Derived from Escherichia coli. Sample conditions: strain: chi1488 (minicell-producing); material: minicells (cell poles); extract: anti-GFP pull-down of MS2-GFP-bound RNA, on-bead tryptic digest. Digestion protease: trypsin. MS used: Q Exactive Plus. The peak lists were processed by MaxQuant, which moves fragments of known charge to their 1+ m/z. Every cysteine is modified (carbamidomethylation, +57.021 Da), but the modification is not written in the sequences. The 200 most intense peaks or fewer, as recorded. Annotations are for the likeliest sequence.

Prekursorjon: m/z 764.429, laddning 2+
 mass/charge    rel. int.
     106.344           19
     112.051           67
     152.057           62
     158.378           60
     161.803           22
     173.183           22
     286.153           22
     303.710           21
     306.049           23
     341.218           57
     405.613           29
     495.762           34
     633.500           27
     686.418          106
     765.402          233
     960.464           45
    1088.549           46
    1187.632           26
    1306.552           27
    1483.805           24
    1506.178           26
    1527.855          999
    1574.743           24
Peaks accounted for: 286.153 -> y2-H2O | 341.218 -> b3 | 960.464 -> y8 | 1088.549 -> y9 | 1187.632 -> y10 | 1527.855 -> p
Peptide call: VLQVKTENLQAER, probability 0.90
Explained intensity: 59%; Cleavages seen: 3 of 12; Protein: Serine--tRNA ligase (serS, P0A8L3); Protein positions: 39-51; Measured neutral mass: 1526.843 Da